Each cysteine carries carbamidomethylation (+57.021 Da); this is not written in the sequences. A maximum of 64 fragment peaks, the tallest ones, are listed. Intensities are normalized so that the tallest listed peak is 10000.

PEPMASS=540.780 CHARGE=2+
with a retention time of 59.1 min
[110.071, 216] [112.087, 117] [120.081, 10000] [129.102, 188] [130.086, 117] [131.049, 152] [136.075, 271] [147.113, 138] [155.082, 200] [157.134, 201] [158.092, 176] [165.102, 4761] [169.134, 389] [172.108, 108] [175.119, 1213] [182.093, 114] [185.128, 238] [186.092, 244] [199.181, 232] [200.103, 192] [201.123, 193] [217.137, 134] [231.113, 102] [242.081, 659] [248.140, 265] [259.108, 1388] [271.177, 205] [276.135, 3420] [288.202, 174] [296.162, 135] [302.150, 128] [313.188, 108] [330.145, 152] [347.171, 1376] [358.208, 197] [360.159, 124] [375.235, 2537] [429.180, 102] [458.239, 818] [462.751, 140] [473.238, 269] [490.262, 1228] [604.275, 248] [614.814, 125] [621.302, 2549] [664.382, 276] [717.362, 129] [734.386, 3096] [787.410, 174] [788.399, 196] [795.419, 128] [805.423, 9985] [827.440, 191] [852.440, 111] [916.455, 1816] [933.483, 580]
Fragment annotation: imm. F (120.081), y7 (805.423), b2 (276.135), y6 (734.386), y5 (621.302), y3 (375.235), y8-17 (916.455), b2-17 (259.108), b3 (347.171), y4 (490.262), y1 (175.119), y8-18^2 (458.239), y8 (933.483), y4-17 (473.238), a2 (248.140), y5-17 (604.275), internal AL (185.128), y2-17 (271.177), internal AL-28 (157.134), y3-17 (358.208), y7-17 (788.399), internal SL (201.123), internal QA (200.103), y1-17 (158.092), y7-18 (787.410), y2 (288.202), b3-17 (330.145), y6-17 (717.362), y5-18^2 (302.150), internal LMD (360.159), imm. R-17 (112.087), internal QA-28 (172.108), internal QAL (313.188)
Candidate: FQALMDSLR
Conf.: 0.99
Mods: none | Formula: C47H77N13O14S | Share of listed intensity explained: 83% | Cleavages seen: 8 of 8 | Protein's organism: Dehalobacter restrictus | Measured neutral mass: 1079.545 Da | Order not shown by the fragments: none

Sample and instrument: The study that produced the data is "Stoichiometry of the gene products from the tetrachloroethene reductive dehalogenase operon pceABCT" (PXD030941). Source species: Dehalobacter restrictus. Cell-free extracts and soluble and membrane fractions from cultures grown on H2 with tetrachloroethene were analysed by discovery shotgun proteomics. These runs guided peptide selection for a targeted, heavy-peptide quantification. The proteins were cleaved with trypsin. The peptide ions were fragmented by HCD; the mass spectrometer was Orbitrap Exploris 480.